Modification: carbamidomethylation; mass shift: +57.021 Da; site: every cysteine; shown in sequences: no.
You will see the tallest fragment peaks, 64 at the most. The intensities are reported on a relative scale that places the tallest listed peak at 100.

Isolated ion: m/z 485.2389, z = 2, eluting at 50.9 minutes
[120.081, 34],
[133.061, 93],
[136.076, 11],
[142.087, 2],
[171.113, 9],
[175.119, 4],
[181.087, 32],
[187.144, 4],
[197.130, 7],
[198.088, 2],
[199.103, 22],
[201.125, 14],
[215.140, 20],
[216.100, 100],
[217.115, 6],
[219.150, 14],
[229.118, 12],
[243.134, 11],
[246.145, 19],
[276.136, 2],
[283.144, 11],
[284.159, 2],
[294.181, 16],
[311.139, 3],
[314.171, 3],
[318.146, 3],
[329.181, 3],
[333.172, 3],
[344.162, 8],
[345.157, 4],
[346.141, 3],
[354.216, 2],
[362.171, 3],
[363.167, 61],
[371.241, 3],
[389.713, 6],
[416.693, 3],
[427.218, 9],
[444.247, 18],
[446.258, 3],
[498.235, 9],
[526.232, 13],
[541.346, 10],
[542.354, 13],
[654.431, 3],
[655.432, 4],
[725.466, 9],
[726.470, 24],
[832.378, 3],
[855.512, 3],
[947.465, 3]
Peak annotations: 120.081 = imm. F; 133.061 = y_1; 136.076 = imm. Y; 187.144 = internal TL-CO; 197.130 = internal TL-H2O; 198.088 = b_2-H2O; 215.140 = internal TL; 216.100 = b_2; 229.118 = y_2-NH3; 246.145 = y_2; 276.136 = internal QF; 283.144 = internal FY-CO; 311.139 = internal FY; 329.181 = y_3-H2O; 344.162 = internal YPT-H2O; 345.157 = b_3-H2O; 346.141 = b_3-NH3; 362.171 = internal YPT; 363.167 = b_3; 427.218 = y_4-NH3; 444.247 = y_4; 498.235 = a_4; 526.232 = b_4
Top hit: SQFYPTLN
Chance of being right: 98%
PTMs: none; Elemental formula: C45H64N10O14; Bond coverage: 5 of 7; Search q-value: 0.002; Organism: Brucella abortus; Cleavage: one end was not made by the enzyme; Residues the ladder does not order: S1-Q2, P5-T6

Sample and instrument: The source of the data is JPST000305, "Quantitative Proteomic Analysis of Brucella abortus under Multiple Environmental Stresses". The sample is from Brucella abortus. Sample conditions: strain: 104-M; material: cells. The enzyme used for digestion was trypsin. Mass spectrometer used: Q Exactive.